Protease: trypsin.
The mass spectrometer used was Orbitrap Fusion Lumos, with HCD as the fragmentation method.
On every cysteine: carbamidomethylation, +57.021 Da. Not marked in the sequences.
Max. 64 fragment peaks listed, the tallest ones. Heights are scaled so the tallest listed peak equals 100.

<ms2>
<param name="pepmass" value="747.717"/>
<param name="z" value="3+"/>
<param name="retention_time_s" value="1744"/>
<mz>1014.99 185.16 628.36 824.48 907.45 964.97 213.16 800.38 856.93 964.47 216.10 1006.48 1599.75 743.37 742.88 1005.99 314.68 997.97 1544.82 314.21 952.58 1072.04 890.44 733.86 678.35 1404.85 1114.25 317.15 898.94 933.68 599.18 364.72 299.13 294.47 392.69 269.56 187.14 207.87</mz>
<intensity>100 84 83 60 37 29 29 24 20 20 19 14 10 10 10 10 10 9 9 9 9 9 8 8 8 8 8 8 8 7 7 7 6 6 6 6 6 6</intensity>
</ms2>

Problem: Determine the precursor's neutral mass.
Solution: In daltons, 2240.129, from (m/z − 1.00728) × 3.

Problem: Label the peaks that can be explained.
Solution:
| m/z | ion |
|---|---|
| 628.36 | y5 |
| 314.68 | y5^2+ |
| 824.48 | y7 |
| 952.58 | y8 |
| 678.35 | y11^2+ |
| 742.88 | y12^2+ |
| 1599.75 | y13 |
| 800.38 | y13^2+ |
| 856.93 | y14^2+ |
| 907.45 | y15^2+ |
| 964.47 | y16^2+ |
| 1014.99 | y17^2+ |
| 213.16 | b2 |
| 314.21 | b3 |
| 733.86 | y12-H2O^2+ |
| 898.94 | y15-NH3^2+ |
| 1005.99 | y17-H2O^2+ |
| 1006.48 | y17-NH3^2+ |
| 185.16 | a2 |
| 216.10 | TN internal |
| 299.13 | TNT-H2O internal |
| 317.15 | TNT internal |
| 743.37 | y12^2+ isotope |
| 964.97 | y16^2+ isotope |

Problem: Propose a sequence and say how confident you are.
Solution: VITNTLDENECKPVPPMKR, probability 99%

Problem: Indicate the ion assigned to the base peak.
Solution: What appears at m/z 1014.99 is y17^2+, namely the last 17 residues (TNTLDENECKPVPPMKR), charge 2+.